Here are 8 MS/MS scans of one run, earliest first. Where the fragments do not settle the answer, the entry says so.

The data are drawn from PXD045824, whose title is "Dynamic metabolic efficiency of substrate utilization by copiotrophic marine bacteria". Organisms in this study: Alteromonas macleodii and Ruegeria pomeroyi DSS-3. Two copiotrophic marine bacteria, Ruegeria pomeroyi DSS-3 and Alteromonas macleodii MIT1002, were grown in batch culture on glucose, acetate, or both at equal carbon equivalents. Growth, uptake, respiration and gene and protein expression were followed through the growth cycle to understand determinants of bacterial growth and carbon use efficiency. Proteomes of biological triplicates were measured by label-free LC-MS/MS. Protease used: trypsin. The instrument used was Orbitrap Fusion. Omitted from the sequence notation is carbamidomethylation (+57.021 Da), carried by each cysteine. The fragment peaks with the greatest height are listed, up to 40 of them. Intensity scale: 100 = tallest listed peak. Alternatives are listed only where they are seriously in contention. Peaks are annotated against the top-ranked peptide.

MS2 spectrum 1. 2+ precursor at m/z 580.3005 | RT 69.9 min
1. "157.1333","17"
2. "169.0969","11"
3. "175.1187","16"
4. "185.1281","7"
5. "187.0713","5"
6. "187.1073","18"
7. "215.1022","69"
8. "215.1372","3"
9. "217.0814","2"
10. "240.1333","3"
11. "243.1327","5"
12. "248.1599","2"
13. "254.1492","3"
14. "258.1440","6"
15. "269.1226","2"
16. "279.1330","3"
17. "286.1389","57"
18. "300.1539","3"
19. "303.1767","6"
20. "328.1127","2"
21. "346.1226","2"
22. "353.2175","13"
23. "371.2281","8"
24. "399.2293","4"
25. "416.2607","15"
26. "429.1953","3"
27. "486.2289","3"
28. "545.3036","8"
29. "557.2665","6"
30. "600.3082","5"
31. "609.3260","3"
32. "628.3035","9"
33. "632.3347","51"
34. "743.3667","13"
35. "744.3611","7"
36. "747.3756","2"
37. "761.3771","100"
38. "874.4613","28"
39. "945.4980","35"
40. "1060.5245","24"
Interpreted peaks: 175.1187 y1 +R, 303.1767 y2 +Q, 416.2607 y3 +L, 545.3036 y4 +E, 632.3347 y5 +S, 761.3771 y6 +E, 874.4613 y7 +I, 945.4980 y8 +A, 1060.5245 y9 +D, 215.1022 b2 +VD, 286.1389 b3 +A, 743.3667 y6-H2O, 187.1073 a2, 258.1440 a3, 157.1333 int(AI-CO), 185.1281 int(AI), 187.0713 int(DA), 215.1372 int(IE-CO), 217.0814 int(ES), 243.1327 int(IE), 300.1539 int(DAI), 328.1127 int(ESE-H2O), 346.1226 int(ESE), 429.1953 int(DAIE)
Proposed sequence: VDAIESELQR
Assignment confidence: 0.99
Lower-ranked matches: nothing close
Elemental formula: C48H82N14O19; Backbone bonds with an ion: 9 of 9; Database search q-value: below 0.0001; Source protein: Cell division coordinator CpoB (cpoB, Q5LNU6); Residues: 66-75

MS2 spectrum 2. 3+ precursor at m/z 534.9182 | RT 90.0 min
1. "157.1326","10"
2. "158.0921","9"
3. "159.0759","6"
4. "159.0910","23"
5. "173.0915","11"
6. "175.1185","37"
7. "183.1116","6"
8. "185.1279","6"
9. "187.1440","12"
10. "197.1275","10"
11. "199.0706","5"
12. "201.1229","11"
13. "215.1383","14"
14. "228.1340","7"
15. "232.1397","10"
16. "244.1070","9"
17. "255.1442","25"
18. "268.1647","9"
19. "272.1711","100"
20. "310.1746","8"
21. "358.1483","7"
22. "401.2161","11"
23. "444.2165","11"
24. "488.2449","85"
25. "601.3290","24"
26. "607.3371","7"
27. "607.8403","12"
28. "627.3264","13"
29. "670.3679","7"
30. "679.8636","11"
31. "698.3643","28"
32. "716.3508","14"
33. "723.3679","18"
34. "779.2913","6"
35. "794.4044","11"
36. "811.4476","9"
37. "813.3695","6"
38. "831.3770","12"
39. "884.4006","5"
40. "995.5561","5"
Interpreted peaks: 175.1185 y1 +R, 272.1711 y2 +P, 401.2161 y3 +E, 488.2449 y4 +S, 601.3290 y5 +L, 716.3508 y6 +D, 831.3770 y7 +D, 173.0915 b2 +AT, 158.0921 y1-NH3, 255.1442 y2-NH3, 813.3695 y7-H2O, 268.1647 b3-H2O, 183.1116 int(LS-H2O), 187.1440 int(TI-CO), 197.1275 int(TI-H2O), 201.1229 int(LS), 215.1383 int(TI), 228.1340 int(IN), 244.1070 int(GW), 358.1483 int(NGW), 159.0910 immonium W
Proposed sequence: ATINGWEDDLSEPR
Assignment confidence: 0.99
Lower-ranked matches: nothing close
Elemental formula: C68H103N19O26; Backbone bonds with an ion: 8 of 13; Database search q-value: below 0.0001; Source protein: DNA-binding protein, putative (SPO1265, Q5LTZ5); Residues: 42-55

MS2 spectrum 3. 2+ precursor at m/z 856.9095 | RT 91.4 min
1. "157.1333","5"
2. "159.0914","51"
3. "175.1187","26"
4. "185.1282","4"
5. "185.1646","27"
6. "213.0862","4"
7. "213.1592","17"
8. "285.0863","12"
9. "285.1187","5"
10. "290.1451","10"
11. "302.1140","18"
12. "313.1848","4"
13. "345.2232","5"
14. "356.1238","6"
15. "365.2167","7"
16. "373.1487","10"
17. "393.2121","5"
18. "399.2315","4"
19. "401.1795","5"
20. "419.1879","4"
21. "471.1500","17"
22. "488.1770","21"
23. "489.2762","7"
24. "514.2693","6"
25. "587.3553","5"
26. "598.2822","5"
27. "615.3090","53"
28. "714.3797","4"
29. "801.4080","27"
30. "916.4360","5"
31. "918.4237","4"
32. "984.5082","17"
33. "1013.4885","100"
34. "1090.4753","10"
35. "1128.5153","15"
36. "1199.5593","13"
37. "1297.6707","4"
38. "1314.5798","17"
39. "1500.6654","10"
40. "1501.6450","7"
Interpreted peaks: 175.1187 y1 +R, 290.1451 y2 +D, 419.1879 y3 +E, 615.3090 y5 +PV, 714.3797 y6 +V, 801.4080 y7 +S, 916.4360 y8 +D, 1013.4885 y9 +P, 1128.5153 y10 +D, 1199.5593 y11 +A, 1314.5798 y12 +D, 1500.6654 y13 +W, 213.1592 b2 +LV, 514.2693 b4 +WD, 401.1795 y3-H2O, 598.2822 y5-NH3, 185.1646 a2, 213.0862 int(DP), 302.1140 int(WD), 373.1487 int(WDA), 488.1770 int(WDAD), 159.0914 immonium W
Proposed sequence: LVWDADPDSVPVEDR
Assignment confidence: 0.99
Lower-ranked matches: nothing close
Elemental formula: C75H113N19O27; Backbone bonds with an ion: 12 of 14; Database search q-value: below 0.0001; Source protein: Sulfur carrier protein FdhD (fdhD, Q5LX92); Residues: 271-285

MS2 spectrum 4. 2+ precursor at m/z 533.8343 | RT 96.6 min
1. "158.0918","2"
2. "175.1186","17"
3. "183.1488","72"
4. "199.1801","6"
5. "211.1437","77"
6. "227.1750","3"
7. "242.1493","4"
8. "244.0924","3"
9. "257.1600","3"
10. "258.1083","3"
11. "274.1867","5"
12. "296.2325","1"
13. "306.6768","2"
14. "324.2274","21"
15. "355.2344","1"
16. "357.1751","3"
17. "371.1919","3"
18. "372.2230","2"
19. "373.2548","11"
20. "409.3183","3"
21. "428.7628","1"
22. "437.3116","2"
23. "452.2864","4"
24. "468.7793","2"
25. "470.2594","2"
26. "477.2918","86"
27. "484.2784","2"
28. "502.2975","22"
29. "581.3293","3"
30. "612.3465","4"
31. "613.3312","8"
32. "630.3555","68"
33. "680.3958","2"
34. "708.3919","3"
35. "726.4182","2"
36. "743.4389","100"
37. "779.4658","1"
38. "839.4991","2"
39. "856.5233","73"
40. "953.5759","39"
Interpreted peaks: 175.1186 y1 +R, 274.1867 y2 +V, 373.2548 y3 +V, 502.2975 y4 +E, 630.3555 y5 +Q, 743.4389 y6 +I, 372.2230 y6(2+), 856.5233 y7 +L, 428.7628 y7(2+), 953.5759 y8 +P, 477.2918 y8(2+), 211.1437 b2 +IP, 324.2274 b3 +L, 437.3116 b4 +I, 158.0918 y1-NH3, 257.1600 y2-NH3, 612.3465 y5-H2O, 613.3312 y5-NH3, 306.6768 y5-H2O(2+), 726.4182 y6-NH3, 839.4991 y7-NH3, 468.7793 y8-NH3(2+), 183.1488 a2, 296.2325 a3, 409.3183 a4, 199.1801 int(LI-CO), 227.1750 int(LI), 242.1493 int(IQ), 258.1083 int(QE), 355.2344 int(LIQ), 357.1751 int(QEV), 371.1919 int(IQE), 452.2864 int(PLIQ), 470.2594 int(IQEV), 484.2784 int(LIQE), 581.3293 int(PLIQE), 680.3958 int(PLIQEV)
Proposed sequence: IPLIQEVVR
Assignment confidence: 0.99
Lower-ranked matches: nothing close
Elemental formula: C49H87N13O13; Backbone bonds with an ion: 8 of 8; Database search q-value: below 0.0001; Source protein: Protein HflC (hflC, Q5LTT2); Residues: 52-60

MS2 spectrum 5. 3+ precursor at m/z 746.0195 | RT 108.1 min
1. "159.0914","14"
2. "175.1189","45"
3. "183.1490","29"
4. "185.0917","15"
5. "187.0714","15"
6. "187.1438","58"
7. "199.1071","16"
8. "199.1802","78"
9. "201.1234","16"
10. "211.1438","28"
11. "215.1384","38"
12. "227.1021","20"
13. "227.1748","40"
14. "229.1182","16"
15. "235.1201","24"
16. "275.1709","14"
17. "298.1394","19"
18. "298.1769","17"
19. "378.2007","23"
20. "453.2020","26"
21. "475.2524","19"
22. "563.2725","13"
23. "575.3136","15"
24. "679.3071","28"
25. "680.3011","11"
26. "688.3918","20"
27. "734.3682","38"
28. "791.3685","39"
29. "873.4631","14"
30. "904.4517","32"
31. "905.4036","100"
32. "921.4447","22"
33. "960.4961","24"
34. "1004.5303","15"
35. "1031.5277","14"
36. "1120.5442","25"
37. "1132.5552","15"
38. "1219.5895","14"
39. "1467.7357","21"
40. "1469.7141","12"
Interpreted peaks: 679.3071 y6, 905.4036 y8 +PE, 453.2020 y8(2+), 215.1384 b2 +TL, 378.2007 b3 +Y, 187.1438 a2, 298.1394 int(PEA)
Proposed sequence: TLYLYDTYQGIPEAMNSEK
Assignment confidence: 0.60
Lower-ranked matches: anything else 0.40
Apparently also in the isolation window: GTRPTYDLIDAASGEVIAEAGK, charge 3, m/z 745.38; its peaks: 275.1709 y3, 475.2524 y5, 791.3685 b7, 873.4631 y9, 904.4517 b8, 960.4961 y10, 1031.5277 y11, 1132.5552 b10

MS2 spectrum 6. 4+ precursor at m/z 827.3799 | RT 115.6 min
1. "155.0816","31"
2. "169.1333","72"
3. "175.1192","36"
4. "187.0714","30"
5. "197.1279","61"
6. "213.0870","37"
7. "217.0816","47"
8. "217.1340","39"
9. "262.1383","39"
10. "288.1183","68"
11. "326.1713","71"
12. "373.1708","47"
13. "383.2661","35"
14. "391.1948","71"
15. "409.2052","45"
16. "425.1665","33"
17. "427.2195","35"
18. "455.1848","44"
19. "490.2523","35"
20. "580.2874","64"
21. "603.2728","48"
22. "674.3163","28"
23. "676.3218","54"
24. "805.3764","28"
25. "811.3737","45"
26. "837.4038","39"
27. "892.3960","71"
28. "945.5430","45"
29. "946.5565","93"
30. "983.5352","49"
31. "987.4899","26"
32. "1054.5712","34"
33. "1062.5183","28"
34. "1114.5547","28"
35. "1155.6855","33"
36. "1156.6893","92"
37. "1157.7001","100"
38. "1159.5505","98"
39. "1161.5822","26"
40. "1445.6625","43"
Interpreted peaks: 262.1383 y2 +DK, 490.2523 y4 +VE, 676.3218 y5 +W, 805.3764 y6 +E, 892.3960 y7 +S, 1062.5183 y9 +GL, 1159.5505 y10 +P, 580.2874 y10(2+), 1445.6625 y13 +GDN, 373.1708 y3-H2O, 987.4899 y8-H2O, 326.1713 int(PVE), 427.2195 int(PVET)
Proposed sequence: TSTFDAAGEGGAAPVETISVGDNPGLSEWVEDK
Assignment confidence: 0.90
Lower-ranked matches: nothing close
Elemental formula: C142H216N36O55; Backbone bonds with an ion: 8 of 32; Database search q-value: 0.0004; Source protein: Electron transfer flavoprotein subunit alpha (etfA, Q5LVI2); Residues: 149-181

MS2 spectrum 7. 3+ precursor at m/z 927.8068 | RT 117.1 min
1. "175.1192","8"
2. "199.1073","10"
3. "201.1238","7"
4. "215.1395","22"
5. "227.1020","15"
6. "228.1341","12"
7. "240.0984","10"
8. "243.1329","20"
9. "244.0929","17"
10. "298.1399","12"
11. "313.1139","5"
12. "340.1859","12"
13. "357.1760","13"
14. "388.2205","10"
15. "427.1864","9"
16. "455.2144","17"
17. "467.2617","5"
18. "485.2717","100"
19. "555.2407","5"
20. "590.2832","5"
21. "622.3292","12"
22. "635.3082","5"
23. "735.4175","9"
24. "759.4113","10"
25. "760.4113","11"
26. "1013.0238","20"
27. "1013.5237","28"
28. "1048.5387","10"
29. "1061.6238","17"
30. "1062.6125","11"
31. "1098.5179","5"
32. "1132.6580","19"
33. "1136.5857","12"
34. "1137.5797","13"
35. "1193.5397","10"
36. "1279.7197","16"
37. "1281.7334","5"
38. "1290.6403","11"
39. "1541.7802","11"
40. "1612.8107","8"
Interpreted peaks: 388.2205 y4, 485.2717 y5 +P, 622.3292 y6 +H, 735.4175 y7 +L, 1061.6238 y11, 1132.6580 y12 +A, 1279.7197 y13 +F, 1013.0238 y19(2+), 1048.5387 y20(2+) +A, 243.1329 b2 +LE, 467.2617 y5-H2O, 555.2407 b5-H2O, 215.1395 a2, 199.1073 int(PE-CO), 201.1238 int(SI), 227.1020 int(PE), 244.0929 int(QD), 298.1399 int(APE), 340.1859 int(PEL), 455.2144 int(PELD), 1013.5237 y19(2+) 13C
Proposed sequence: LEQDSIAPELDYQFAGGVILHPPSGK
Assignment confidence: 0.90
Lower-ranked matches: nothing close
Elemental formula: C126H193N31O40; Backbone bonds with an ion: 10 of 25; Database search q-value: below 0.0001; Source protein: Uncharacterized protein (SPO2243, Q5LR86); Residues: 298-323

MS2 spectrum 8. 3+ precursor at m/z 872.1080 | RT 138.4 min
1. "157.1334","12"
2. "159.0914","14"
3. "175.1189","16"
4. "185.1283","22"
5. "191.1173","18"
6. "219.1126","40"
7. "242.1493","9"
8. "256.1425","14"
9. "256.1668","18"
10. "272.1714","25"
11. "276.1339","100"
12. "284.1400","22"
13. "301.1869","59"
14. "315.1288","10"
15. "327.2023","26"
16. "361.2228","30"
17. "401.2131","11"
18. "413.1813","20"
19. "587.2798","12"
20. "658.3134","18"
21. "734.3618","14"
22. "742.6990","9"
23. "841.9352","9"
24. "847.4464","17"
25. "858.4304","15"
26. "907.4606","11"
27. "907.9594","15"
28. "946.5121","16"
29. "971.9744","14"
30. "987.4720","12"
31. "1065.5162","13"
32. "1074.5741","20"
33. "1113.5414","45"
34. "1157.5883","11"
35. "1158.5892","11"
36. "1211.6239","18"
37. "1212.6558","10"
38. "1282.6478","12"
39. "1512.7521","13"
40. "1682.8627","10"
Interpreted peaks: 175.1189 y1 +R, 734.3618 y6, 847.4464 y7 +L, 946.5121 y8 +V, 1074.5741 y9 +Q, 1211.6239 y10 +H, 1512.7521 y13 +TEA, 1682.8627 y15 +GL, 841.9352 y15(2+), 907.4606 y16(2+) +M, 971.9744 y17(2+) +E, 1113.5414 y19(2+) +PW, 219.1126 b2 +FA, 276.1339 b3 +G, 191.1173 a2, 242.1493 int(AGL), 256.1425 int(PW-CO), 284.1400 int(PW), 413.1813 int(PWE), 159.0914 immonium W, 907.9594 y16(2+) 13C
Proposed sequence: FAGLPWEMGLTEAHQVLSMNNLR
Assignment confidence: 0.90
Lower-ranked matches: nothing close
Elemental formula: C116H180N32O33S2; Backbone bonds with an ion: 13 of 22; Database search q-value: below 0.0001; Source protein: Glutamate synthase [NADPH] large chain (gltB, Q5LLZ6); Residues: 1069-1091
Apparently also in the isolation window: ADQINTLEELSAVAGLESLAADEPR, charge 3, m/z 871.44; its peaks: 272.1714 y2, 315.1288 b3, 401.2131 y3, 587.2798 y5, 658.3134 y6, 858.4304 y8, 987.4720 y9